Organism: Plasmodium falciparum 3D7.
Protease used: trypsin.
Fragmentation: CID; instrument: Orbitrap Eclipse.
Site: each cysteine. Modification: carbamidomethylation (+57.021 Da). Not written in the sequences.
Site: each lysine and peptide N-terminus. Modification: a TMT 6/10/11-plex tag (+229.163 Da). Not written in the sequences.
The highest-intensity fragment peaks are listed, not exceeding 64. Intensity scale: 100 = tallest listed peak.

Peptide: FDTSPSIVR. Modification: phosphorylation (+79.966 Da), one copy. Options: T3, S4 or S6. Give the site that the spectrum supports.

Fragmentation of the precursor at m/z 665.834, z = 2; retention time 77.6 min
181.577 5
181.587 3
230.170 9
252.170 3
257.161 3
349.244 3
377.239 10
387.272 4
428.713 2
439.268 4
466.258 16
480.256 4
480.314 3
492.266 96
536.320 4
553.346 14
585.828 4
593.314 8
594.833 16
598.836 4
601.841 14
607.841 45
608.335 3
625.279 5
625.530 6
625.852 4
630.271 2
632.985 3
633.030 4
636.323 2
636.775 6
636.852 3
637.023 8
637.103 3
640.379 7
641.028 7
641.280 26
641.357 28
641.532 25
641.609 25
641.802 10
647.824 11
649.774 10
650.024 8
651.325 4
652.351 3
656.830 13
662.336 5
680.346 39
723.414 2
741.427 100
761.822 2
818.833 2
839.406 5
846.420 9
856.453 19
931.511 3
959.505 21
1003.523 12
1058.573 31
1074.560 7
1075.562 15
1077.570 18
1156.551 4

S6 accounts for y5 at 651.325 and b4 at 680.346, which S4 cannot do. The ion evidence from b3 at 593.314, y5 at 651.325 and b4 at 680.346 matches a modified S6 and not a modification on T3. The peptide is FDTSPS(ph)IVR; the site is S6.

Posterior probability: 99%
Fragment ions: y3 at 387.27, y5 at 651.33, y7 at 839.41, b1 at 377.24, b2 at 492.27, b3 at 593.31, b4 at 680.35, b8 at 1156.55, y2-NH3 at 257.16, y5-H3PO4 at 553.35, y6-H3PO4 at 640.38, y7-H3PO4 at 741.43, y8-H3PO4 at 856.45, b4-H2O at 662.34, b6-H3PO4 at 846.42, b7-H3PO4 at 959.51, b8-H3PO4 at 1058.57, a1 at 349.24, a4 at 652.35, precursor-H2O 2+ at 656.83, tag ion at 230.17